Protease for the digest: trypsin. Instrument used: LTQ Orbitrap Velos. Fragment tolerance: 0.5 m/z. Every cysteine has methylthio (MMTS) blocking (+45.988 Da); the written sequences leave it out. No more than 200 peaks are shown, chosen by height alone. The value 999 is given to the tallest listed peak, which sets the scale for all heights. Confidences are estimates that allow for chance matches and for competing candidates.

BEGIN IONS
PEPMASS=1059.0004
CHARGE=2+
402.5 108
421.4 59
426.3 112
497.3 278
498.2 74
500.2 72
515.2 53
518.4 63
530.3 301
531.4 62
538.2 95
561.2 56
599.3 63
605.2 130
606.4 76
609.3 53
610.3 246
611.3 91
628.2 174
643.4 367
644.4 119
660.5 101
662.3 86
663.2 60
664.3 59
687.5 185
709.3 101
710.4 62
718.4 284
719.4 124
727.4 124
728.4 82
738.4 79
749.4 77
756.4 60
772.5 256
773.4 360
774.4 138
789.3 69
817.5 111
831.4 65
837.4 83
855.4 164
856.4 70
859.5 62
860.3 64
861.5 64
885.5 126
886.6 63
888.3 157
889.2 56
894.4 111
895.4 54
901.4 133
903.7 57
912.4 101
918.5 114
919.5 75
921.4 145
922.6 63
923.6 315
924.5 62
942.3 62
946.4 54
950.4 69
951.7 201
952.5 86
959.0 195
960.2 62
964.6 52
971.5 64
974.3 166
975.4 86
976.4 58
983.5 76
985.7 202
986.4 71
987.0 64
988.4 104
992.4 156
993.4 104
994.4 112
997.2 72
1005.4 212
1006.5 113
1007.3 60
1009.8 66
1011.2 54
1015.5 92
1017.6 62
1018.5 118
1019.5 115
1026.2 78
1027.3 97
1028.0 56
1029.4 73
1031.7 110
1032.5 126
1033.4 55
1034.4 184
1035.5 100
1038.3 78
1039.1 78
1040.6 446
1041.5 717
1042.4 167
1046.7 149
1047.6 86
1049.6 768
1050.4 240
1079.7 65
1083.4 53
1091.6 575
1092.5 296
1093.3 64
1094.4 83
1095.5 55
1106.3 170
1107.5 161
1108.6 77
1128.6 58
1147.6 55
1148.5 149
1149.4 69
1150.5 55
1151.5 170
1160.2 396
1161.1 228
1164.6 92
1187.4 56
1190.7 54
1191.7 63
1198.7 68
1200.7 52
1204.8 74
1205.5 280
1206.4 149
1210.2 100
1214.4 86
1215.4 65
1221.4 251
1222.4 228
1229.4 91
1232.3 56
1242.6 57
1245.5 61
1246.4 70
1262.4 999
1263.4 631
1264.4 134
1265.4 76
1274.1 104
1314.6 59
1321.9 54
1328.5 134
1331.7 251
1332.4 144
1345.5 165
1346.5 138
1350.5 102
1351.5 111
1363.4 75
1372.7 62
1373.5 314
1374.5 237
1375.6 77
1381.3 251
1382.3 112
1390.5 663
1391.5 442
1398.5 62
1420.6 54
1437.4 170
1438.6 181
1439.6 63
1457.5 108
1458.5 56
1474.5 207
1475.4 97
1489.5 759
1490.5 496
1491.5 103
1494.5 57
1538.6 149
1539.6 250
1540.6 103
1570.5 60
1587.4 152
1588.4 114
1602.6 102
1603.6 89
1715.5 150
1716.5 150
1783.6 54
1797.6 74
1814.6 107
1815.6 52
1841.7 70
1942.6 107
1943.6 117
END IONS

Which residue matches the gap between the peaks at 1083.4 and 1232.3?
They sit 148.9 apart, and that matches cysteine (C) with methylthio (MMTS) blocking (residue mass 149.0).

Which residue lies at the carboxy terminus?
The residue is arginine (R).

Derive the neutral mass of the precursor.
2115.986 Da, the result of (m/z minus 1.00728) times 2.

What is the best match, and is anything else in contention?
#1 EAQDAIVQGGNCLELQVQR (90%)

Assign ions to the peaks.
m/z 497.3: b5-H2O
m/z 515.2: b5
m/z 530.3: y4
m/z 531.4: y4 isotope
m/z 610.3: b6-H2O
m/z 628.2: b6
m/z 643.4: y5
m/z 644.4: y5 isotope
m/z 709.3: b7-H2O
m/z 727.4: b7
m/z 772.5: y6
m/z 837.4: b8-H2O or y15^2+
m/z 855.4: b8
m/z 856.4: b8 isotope
m/z 885.5: y7
m/z 886.6: y7 isotope
m/z 894.4: b9-H2O
m/z 912.4: b9
m/z 959.0: y17^2+
m/z 994.4: y18^2+
m/z 1034.4: y8
m/z 1035.5: y8 isotope
m/z 1049.6: prec-H2O^2+
m/z 1083.4: b11
m/z 1148.5: y9
m/z 1149.4: y9 isotope
m/z 1187.4: y10-H2O
m/z 1205.5: y10
m/z 1206.4: y10 isotope
m/z 1214.4: b12-H2O
m/z 1232.3: b12
m/z 1245.5: y11-NH3
m/z 1262.4: y11
m/z 1263.4: y11 isotope
m/z 1328.5: b13-NH3
m/z 1345.5: b13
m/z 1346.5: b13 isotope
m/z 1372.7: y12-H2O
m/z 1390.5: y12
m/z 1391.5: y12 isotope
m/z 1457.5: b14-NH3
m/z 1458.5: b14-NH3 isotope
m/z 1474.5: b14
m/z 1475.4: b14 isotope
m/z 1489.5: y13
m/z 1490.5: y13 isotope
m/z 1602.6: y14
m/z 1603.6: y14 isotope
m/z 1715.5: b16
m/z 1716.5: b16 isotope
m/z 1814.6: b17
m/z 1815.6: b17 isotope
m/z 1942.6: b18
m/z 1943.6: b18 isotope

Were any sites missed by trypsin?
Zero missed sites.

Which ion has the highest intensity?
The m/z 1262.4 peak is y11, meaning the last 11 residues (GGNCLELQVQR), charge 1+.